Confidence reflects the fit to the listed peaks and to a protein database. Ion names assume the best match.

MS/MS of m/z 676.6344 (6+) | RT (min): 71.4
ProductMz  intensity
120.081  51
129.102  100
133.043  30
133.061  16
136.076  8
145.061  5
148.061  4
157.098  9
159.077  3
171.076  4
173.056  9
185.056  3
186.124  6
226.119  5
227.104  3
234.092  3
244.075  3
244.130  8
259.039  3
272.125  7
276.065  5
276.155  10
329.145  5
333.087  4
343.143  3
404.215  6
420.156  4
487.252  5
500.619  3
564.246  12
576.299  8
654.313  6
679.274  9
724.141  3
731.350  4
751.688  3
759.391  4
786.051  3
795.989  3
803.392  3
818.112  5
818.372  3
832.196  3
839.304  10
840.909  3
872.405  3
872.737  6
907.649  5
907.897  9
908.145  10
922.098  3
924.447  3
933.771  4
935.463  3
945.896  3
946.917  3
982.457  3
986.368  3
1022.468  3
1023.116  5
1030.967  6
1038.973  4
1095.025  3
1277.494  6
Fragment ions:
mz,ion
148.061,y_1 +E
276.155,y_2 +K
404.215,y_4 +GA
564.246,y_5 +C[Carbamidomethyl]
679.274,y_6 +D
839.304,y_7 +C[Carbamidomethyl]
420.156,y_7++
986.368,y_8 +F
1277.494,y_11 +GSF
173.056,b_2 +DG
272.125,b_3 +V
329.145,b_4 +G
872.405,b_23+++
145.061,a_2
244.130,a_3
333.087,int DC[Carbamidomethyl]G
120.081,immonium F
133.043,immonium C(cam)
136.076,immonium Y
872.737,b_23+++ M+1
Likeliest peptide: DGVGVC[Carbamidomethyl]TVC[Carbamidomethyl]AKVC[Carbamidomethyl]HKDHEISYAKYGSFFC[Carbamidomethyl]DC[Carbamidomethyl]GAKE
Confidence in the match: fairly high
Other candidates: nothing close
Chemical formula: C172H260N48O56S5 | Theoretical neutral mass: 4053.7576 Da | Matched intensity: 40% | Bonds covered: 12 of 34 | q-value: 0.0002 | Stretches of unproven order: D1-G2, V5-K23, G25-F27, G32-A33

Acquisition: Protease used: Asp-N. Instrument and fragmentation method: Orbitrap Exploris 480, HCD.